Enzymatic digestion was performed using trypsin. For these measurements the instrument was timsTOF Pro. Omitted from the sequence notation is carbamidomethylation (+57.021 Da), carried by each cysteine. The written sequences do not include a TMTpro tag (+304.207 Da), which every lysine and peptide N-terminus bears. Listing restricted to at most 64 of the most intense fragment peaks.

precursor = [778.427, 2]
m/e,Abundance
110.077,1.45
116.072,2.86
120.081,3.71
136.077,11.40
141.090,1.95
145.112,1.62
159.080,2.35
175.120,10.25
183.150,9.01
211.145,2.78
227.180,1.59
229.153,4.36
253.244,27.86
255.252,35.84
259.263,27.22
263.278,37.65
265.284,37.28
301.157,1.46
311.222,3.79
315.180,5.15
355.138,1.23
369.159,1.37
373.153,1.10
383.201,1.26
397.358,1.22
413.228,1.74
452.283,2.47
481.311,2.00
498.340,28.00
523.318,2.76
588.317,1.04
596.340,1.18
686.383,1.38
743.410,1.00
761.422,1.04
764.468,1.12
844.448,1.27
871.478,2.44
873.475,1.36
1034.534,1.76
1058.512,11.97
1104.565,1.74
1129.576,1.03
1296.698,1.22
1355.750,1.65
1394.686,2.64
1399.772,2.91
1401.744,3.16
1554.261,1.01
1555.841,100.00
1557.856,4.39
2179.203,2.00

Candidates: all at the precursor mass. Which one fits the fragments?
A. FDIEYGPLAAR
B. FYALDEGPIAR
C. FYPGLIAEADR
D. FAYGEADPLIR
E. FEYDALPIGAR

FAYGEADPLIR (D). Matches (b and y ions) = 3 for A, 4 for B, 4 for C, 8 for D and 3 for E.

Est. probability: 99%
Peaks accounted for:
175.120: y(1) +R
498.340: y(4) +PLI
1104.565: y(10)
452.283: b(1) +F
523.318: b(2) +A
686.383: b(3) +Y
743.410: b(4) +G
1058.512: b(7) +EAD
481.311: y(4)-NH3
596.340: y(5)-NH3
1555.841: parent
120.081: imm. F
136.077: imm. Y